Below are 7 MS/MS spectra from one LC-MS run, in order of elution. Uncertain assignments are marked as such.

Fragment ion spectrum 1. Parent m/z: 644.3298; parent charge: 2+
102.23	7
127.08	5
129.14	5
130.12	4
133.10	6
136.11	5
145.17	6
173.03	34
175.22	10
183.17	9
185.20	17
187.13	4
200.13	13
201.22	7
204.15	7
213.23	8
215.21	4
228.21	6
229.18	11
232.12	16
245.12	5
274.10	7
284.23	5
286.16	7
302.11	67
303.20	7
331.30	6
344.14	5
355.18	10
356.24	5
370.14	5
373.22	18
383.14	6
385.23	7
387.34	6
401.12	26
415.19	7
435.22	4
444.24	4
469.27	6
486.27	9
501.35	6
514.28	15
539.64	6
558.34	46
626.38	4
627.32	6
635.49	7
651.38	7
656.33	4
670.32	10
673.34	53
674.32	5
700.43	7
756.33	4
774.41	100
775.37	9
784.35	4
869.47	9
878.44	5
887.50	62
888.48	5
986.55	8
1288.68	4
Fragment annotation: 175.22 [y1 +R], 232.12 [y2 +G], 331.30 [y3 +V], 444.24 [y4 +L], 501.35 [y5 +G], 558.34 [y6 +G], 673.34 [y7 +N[+0.9840]], 774.41 [y8 +T], 887.50 [y9 +L], 986.55 [y10 +V], 173.03 [b2 +GD], 302.11 [b3 +E], 401.12 [b4 +V], 514.28 [b5 +L], 656.33 [y7-NH3], 756.33 [y8-H2O], 869.47 [y9-H2O], 284.23 [b3-H2O], 383.14 [b4-H2O], 145.17 [a2], 274.10 [a3], 373.22 [a4], 486.27 [a5], 635.49 [p-H2O++], 674.32 [y7 iso1], 775.37 [y8 iso1], 888.48 [y9 iso1]
Top candidate: GDEVLTN[+0.9840]GGLVGR
Chance of being right: 40%
Runners-up: another sequence or form 60%

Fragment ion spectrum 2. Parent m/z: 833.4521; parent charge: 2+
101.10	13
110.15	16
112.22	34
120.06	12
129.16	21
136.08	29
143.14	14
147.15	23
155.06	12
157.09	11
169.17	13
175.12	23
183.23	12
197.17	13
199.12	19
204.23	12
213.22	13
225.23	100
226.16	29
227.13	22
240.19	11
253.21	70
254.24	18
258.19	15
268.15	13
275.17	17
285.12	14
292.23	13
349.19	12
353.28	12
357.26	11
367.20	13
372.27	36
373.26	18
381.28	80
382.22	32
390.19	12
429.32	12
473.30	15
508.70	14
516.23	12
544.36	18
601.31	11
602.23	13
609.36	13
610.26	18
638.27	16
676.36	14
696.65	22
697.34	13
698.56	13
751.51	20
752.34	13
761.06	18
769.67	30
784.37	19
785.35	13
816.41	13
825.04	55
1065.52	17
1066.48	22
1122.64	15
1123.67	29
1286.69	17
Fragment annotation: 147.15 [y1 +K], 204.23 [y2 +G], 275.17 [y3 +A], 372.27 [y4 +P], 473.30 [y5 +T], 610.26 [y6 +H], 697.34 [y7 +S], 784.37 [y8 +S], 1065.52 [y11 +PAL], 1122.64 [y12 +G], 253.21 [b2 +[+26.0157]-LL], 381.28 [b3 +Q], 544.36 [b4 +Y], 601.31 [b5 +G], 129.16 [y1-H2O], 258.19 [y3-NH3], 751.51 [b7-H2O], 112.22 [a1], 225.23 [a2], 353.28 [a3], 110.15 [immonium H], 136.08 [immonium Y]
Top candidate: [+26.0157]-LLQYGPALSSHTPAGK
Chance of being right: 90%
Monoisotopic mass: 1664.8886 Da | Share of listed intensity explained: 46%

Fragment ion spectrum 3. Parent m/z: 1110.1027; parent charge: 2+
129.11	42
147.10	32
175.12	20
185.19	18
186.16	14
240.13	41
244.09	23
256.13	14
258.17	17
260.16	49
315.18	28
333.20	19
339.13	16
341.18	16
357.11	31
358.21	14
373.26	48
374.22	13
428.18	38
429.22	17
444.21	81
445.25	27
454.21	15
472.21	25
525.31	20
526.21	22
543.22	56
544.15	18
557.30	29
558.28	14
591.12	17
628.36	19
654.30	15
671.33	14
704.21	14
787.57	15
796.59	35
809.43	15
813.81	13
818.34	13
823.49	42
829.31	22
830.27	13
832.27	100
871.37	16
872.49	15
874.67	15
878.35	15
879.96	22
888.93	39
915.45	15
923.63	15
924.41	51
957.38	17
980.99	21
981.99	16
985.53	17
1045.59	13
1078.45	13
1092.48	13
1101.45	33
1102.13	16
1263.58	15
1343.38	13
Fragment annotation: 147.10 [y1 +K], 260.16 [y2 +L], 373.26 [y3 +L], 444.21 [y4 +A], 557.30 [y5 +I], 628.36 [y6 +A], 871.37 [y8 +NE], 874.67 [y15++], 1045.59 [y18++ +KVD], 258.17 [b2 +EK], 357.11 [b3 +V], 472.21 [b4 +D], 543.22 [b5 +A], 829.31 [b7 +TK[+57.0215]], 957.38 [b8 +Q], 796.59 [b13++], 888.93 [b15++ +AI], 924.41 [b16++ +A], 129.11 [y1-H2O], 240.13 [b2-H2O], 339.13 [b3-H2O], 454.21 [b4-H2O], 526.21 [b5-NH3], 1092.48 [a9], 1101.45 [p-H2O++], 374.22 [y3 iso1], 445.25 [y4 iso1], 544.15 [b5 iso1], 558.28 [y5 iso1], 830.27 [b7 iso1]
Top candidate: EKVDATK[+57.0215]QYDINEAIALLK
Chance of being right: 70%
Runners-up: another sequence or form 30%

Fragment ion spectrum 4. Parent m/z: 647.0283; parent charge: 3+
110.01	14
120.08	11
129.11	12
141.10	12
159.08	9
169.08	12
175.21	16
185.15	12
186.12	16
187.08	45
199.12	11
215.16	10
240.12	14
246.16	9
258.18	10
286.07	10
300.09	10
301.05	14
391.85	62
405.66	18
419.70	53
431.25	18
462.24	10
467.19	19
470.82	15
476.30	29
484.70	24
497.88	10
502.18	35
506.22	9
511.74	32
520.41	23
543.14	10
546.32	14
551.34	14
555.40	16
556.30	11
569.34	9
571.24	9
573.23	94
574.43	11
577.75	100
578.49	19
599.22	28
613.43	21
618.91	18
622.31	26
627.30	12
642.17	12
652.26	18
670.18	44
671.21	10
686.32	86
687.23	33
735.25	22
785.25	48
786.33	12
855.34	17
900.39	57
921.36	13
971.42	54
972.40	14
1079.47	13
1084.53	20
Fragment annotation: 246.16 [y2 +AR], 431.25 [y4 +AN], 502.18 [y5 +A], 573.23 [y6 +A], 686.32 [y7 +L], 785.25 [y8 +V], 900.39 [y9 +D], 971.42 [y10 +A], 1084.53 [y11 +L], 735.25 [y14++ +EAK[+57.0215]], 599.22 [b5], 300.09 [b5++], 670.18 [b6 +A], 855.34 [b7 +K[+57.0215]], 520.41 [b9++ +LA], 577.75 [b10++ +D], 627.30 [b11++ +V], 652.26 [b6-H2O], 129.11 [a1], 511.74 [b9-H2O++ or b9-NH3++], 571.24 [a5 or y16+++], 574.43 [y6 iso1], 671.21 [b6 iso1], 687.23 [y7 iso1], 786.33 [y8 iso1], 972.40 [y10 iso1]
Top candidate: RAELEAK[+57.0215]LADVLAAANAR
Chance of being right: 90%
Monoisotopic mass: 1938.0647 Da | Share of listed intensity explained: 56%

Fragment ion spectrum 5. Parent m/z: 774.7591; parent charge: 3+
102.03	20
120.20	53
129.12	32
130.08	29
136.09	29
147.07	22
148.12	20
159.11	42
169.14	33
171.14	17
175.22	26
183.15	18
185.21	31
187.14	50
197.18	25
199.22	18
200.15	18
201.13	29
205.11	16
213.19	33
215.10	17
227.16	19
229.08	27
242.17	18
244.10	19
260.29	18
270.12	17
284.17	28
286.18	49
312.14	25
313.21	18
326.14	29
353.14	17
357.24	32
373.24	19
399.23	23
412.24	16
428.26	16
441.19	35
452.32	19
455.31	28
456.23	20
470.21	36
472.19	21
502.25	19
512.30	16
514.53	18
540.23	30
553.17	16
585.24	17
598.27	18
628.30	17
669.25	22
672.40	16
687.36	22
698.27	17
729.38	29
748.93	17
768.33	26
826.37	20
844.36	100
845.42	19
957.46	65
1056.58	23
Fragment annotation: 147.07 [y1 +K], 373.24 [y3 +IL], 502.25 [y4 +E], 672.40 [y6 +GL], 729.38 [y7 +G], 844.36 [y8 +N[+0.9840]], 957.46 [y9 +L], 1056.58 [y10 +V], 748.93 [y14++], 286.18 [b3 +SVV], 399.23 [b4 +L], 470.21 [b5 +A], 598.27 [b6 +Q], 129.12 [y1-H2O], 242.17 [y2-H2O], 452.32 [b5-H2O], 159.11 [a2], 187.14 [b2 or y3++], 845.42 [y8 iso1]
Top candidate: SVVLAQPMPDVEVLN[+0.9840]GGLEILK
Chance of being right: 99%
Monoisotopic mass: 2321.2552 Da | Share of listed intensity explained: 37%

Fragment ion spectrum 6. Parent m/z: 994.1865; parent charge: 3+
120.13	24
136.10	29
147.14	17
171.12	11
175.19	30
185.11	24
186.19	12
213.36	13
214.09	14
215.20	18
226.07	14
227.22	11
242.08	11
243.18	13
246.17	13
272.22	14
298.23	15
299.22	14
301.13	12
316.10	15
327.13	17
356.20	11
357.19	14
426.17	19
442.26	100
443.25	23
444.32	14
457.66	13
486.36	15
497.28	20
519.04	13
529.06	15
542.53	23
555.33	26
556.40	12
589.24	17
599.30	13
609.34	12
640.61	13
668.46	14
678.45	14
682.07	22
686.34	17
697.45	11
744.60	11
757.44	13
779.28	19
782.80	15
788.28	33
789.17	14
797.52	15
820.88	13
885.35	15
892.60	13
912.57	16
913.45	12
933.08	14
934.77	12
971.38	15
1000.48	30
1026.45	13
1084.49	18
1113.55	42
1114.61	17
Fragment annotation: 175.19 [y1 +R], 246.17 [y2 +A], 442.26 [y4 +PV], 555.33 [y5 +L], 668.46 [y6 +L], 797.52 [y7 +E], 912.57 [y8 +D], 1026.45 [y9 +N], 1113.55 [y10 +S], 892.60 [y16++], 971.38 [b9], 486.36 [b9++], 1084.49 [b10 +L], 599.30 [b11++ +L], 820.88 [b15++], 934.77 [b17++ +NL], 226.07 [b3-H2O], 426.17 [b5-H2O], 686.34 [a7], 443.25 [y4 iso1], 556.40 [y5 iso1], 1114.61 [y10 iso1]
Top candidate: AGN[+0.9840]EANRQELLTTLQNLSNDELLPVAR
Chance of being right: 50%
Runners-up: AGNEAN[+0.9840]RQELLTTLQNLSNDELLPVAR 15%; AGNEANR[+0.9840]QELLTTLQNLSNDELLPVAR 15%; AGNEANRQ[+0.9840]ELLTTLQNLSNDELLPVAR 5%
These differ only in where the modification sits.

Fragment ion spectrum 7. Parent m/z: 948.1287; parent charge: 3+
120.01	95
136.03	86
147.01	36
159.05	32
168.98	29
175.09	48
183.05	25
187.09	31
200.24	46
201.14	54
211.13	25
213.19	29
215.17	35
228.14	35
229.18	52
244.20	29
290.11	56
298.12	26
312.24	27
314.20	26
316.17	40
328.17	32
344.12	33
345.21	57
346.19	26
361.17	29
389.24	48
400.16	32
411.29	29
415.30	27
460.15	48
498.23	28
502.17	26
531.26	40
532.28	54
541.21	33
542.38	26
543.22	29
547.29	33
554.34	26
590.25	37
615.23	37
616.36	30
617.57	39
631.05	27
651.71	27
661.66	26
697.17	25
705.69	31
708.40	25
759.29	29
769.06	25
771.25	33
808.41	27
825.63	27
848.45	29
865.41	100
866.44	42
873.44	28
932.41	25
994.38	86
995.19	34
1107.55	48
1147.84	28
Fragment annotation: 175.09 [y1 +R], 345.21 [y3 +AV], 808.41 [y7], 865.41 [y8 +G], 994.38 [y9 +E], 1107.55 [y10 +I], 554.34 [y10++], 290.11 [b3 +AAF], 389.24 [b4 +V], 651.71 [b14++], 708.40 [b15++ +L], 848.45 [y8-NH3], 361.17 [a4], 460.15 [y4 or b5], 531.26 [y5 or b6], 120.01 [immonium F], 136.03 [immonium Y], 866.44 [y8 iso1], 995.19 [y9 iso1]
Top candidate: AAFVAAQQGNASDALFTAIEGNYADAVR picked at isotope +1
Chance of being right: 50%
Runners-up: AAFVAAQQGN[+0.9840]ASDALFTAIEGNYADAVR 5%; AAFVAAQQ[+0.9840]GNASDALFTAIEGNYADAVR 5%; AAFVAAQ[+0.9840]QGNASDALFTAIEGNYADAVR 5%; another sequence or form 35%

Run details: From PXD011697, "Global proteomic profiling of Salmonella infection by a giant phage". Source organism: Salmonella phage SPN3US. Experimental condition: material: cells; medium: M9CA medium with glucose. Enzyme: trypsin. Tandem mass spectra were obtained on Orbitrap Fusion Lumos. Fragment m/z values are accurate only to about 0.5.